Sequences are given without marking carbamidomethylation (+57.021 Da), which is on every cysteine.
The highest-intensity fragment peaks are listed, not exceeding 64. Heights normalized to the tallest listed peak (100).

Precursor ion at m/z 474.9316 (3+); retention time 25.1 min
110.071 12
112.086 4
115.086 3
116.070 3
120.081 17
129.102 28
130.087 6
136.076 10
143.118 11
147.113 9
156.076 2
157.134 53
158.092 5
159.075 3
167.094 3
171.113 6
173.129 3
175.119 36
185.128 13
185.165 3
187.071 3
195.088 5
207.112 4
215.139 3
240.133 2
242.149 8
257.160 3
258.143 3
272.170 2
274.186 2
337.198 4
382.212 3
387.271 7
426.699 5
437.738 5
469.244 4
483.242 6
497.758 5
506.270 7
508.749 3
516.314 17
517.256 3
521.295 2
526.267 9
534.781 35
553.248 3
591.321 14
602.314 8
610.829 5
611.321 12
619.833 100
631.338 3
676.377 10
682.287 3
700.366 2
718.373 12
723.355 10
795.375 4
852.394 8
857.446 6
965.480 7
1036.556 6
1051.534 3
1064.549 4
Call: ALGLGHRSDELVR (confidence 0.99)
Elemental formula: C60H103N21O19; Calculated monoisotopic mass: 1421.7739 Da; Matched intensity: 69%; Neutral mass: 1421.773 Da
Explained peaks:
- 619.833: y11 2+
- 157.134: a2
- 175.119: y1
- 534.781: y9 2+
- 516.314: y4
- 591.321: y10 2+
- 185.128: b2
- 611.321: y11-NH3 2+
- 718.373: y6
- 110.071: imm(H)
- 143.118: int LG-CO
- 676.377: y12 2+
- 526.267: y9-NH3 2+
- 242.149: b3
- 387.271: y3
- 506.270: y8 2+
- 857.446: y7-NH3
- 171.113: int LG
- 158.092: y1-NH3
- 437.738: y7 2+
- 497.758: y8-NH3 2+
- 195.088: int GH
- 610.829: y11-H2O 2+
- 112.086: imm(R-NH3)
- 167.094: int GH-CO
- 631.338: y5
- 1051.534: y9-NH3
- 257.160: y2-NH3
- 274.186: y2
- 700.366: y6-H2O

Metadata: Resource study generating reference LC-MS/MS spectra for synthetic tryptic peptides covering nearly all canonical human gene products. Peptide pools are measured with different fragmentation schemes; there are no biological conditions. Fragmentation was carried out by HCD. Origin: chemical peptide synthesis.